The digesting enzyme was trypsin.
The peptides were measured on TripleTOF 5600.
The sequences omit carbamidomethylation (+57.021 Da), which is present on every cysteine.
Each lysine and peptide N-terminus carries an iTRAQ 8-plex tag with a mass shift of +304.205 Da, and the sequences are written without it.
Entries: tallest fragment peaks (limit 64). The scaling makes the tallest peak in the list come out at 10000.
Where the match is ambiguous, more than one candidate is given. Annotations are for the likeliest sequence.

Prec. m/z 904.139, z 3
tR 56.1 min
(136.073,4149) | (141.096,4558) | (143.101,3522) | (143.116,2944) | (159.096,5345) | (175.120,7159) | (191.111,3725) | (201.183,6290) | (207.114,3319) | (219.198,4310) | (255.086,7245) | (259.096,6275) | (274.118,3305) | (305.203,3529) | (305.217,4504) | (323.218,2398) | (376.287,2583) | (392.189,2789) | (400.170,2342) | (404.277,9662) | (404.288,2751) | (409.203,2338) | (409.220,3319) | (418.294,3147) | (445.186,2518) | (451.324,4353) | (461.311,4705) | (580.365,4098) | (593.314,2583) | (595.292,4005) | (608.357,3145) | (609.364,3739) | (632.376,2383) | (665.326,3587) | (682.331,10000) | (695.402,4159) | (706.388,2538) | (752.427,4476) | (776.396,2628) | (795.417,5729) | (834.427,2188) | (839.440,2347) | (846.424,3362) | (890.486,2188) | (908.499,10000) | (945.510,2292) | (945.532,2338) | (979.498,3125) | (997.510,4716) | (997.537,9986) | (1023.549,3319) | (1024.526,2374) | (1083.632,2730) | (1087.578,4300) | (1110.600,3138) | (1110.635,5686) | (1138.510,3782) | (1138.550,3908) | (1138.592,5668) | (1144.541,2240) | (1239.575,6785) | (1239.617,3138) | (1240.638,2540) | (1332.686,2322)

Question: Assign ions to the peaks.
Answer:
682.331  y5
908.499  y7
997.537  b8
404.277  b1
175.120  y1
795.417  y6
461.311  b2
752.427  b5
695.402  b4
580.365  a3
595.292  y4
409.220  y3
1110.600  b9
979.498  b8-H2O
392.189  y3-NH3
376.287  a1
890.486  y7-H2O

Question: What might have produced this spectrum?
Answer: VGFSGSTGLFSQTNDILSWSFR (99%)

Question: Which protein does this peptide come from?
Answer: Legume lectin domain-containing protein (Ahy_A07g036504, A0A445CGB9), residues 209 to 230; it is shared, with other genes numbering 1.

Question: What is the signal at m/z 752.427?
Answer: It is b5 at m/z 752.427: the first 5 residues (VGFSG), charge 1+.

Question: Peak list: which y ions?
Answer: y1, y3, y4, y5, y6 and y7.

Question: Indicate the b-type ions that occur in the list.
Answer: b1, b2, b4, b5, b8 and b9.